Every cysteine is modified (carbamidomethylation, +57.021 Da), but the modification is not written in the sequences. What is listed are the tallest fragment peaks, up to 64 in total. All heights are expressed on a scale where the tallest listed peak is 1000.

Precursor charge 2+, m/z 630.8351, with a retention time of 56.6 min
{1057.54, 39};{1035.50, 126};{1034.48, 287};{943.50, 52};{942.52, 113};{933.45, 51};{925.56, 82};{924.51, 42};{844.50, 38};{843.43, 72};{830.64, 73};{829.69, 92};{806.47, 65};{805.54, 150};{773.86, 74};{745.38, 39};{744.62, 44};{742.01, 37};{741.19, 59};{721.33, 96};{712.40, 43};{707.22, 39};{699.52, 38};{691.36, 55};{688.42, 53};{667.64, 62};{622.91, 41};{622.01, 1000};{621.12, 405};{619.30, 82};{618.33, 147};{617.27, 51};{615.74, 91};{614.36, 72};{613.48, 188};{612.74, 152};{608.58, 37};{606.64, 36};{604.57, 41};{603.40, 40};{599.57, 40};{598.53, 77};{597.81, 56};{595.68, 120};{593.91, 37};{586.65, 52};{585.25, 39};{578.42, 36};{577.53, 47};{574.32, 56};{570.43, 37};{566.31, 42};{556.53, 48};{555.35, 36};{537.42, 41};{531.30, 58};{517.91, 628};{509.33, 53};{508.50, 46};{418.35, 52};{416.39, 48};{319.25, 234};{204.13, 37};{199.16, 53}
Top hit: LITQNCLVN(deam)GK (99%)
Molecular formula: C53H93N15O18S; Calculated monoisotopic mass: 1259.6544 Da; Precursor mass error: +1.0 ppm; Intensity explained: 54%; Backbone bonds with an ion: 9 of 10; Order not shown by the fragments: G10-K11
Annotated peaks: 199.16 is a2, 204.13 is y2, 319.25 is y3, 418.35 is y4, 517.91 is y9(2+), 531.30 is y5, 570.43 is b5, 574.32 is y10(2+), 622.01 is precursor-H2O(2+), 691.36 is y6, 712.40 is b6-H2O, 805.54 is y7, 806.47 is y7 iso1, 843.43 is b7, 844.50 is b7 iso1, 924.51 is b8-H2O, 925.56 is b8-NH3, 933.45 is y8, 942.52 is b8, 943.50 is b8 iso1, 1034.48 is y9, 1035.50 is y9 iso1, 1057.54 is b9

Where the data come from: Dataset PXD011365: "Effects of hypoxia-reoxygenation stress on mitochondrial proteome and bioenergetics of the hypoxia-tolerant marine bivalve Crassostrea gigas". Taxon: Magallana gigas. Conditions of this sample: material: gill mitochondria; extract: phosphoprotein-enriched mitochondrial proteins. Enzymatic digestion was performed using trypsin. The peptide ions were fragmented by CID. Fragment tolerance: 0.5 m/z.